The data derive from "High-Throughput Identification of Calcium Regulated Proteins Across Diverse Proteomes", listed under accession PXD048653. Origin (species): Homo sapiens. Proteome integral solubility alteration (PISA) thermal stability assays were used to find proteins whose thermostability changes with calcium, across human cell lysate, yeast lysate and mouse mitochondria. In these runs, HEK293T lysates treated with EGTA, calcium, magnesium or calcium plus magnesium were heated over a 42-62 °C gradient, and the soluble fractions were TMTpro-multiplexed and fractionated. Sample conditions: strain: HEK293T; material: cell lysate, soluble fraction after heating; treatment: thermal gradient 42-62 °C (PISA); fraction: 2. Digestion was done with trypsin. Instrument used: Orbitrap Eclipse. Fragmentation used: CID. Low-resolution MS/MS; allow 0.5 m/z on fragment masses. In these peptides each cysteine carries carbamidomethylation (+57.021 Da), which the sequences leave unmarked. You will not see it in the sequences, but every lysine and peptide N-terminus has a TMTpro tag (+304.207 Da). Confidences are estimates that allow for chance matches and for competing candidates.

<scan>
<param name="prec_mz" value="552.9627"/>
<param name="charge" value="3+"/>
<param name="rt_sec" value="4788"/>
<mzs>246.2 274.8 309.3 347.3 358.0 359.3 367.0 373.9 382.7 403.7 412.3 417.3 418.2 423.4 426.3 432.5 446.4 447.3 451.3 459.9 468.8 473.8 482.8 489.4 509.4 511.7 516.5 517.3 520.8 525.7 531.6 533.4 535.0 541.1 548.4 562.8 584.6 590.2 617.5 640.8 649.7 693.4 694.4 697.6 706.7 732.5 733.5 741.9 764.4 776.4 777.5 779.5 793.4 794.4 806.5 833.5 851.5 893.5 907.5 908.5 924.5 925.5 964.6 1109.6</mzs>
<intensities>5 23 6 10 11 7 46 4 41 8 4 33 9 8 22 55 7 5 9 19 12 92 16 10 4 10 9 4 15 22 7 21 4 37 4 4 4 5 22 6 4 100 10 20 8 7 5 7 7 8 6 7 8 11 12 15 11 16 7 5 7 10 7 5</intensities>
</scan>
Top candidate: LAQM(+15.99)SICSSLAR
Conf.: near certain
PTMs: oxidation on M4
Precursor error: +0.2 ppm
Share of listed intensity explained: 53%
Precursor neutral mass: 1655.866 Da
What each peak is:
* 246.2 = y2
* 347.3 = y6++
* 359.3 = y3
* 382.7 = b4++
* 403.7 = y7++
* 426.3 = b5++
* 446.4 = y4
* 473.8 = b6-H2O++
* 482.8 = b6++
* 489.4 = b2
* 520.8 = y9++
* 533.4 = y5
* 562.8 = b7++
* 617.5 = b3
* 693.4 = y6
* 694.4 = y6 M+1
* 697.6 = b10-H2O++
* 706.7 = b10++
* 741.9 = b11++
* 764.4 = b4
* 806.5 = y7
* 833.5 = b5-H2O
* 851.5 = b5
* 893.5 = y8
* 964.6 = b6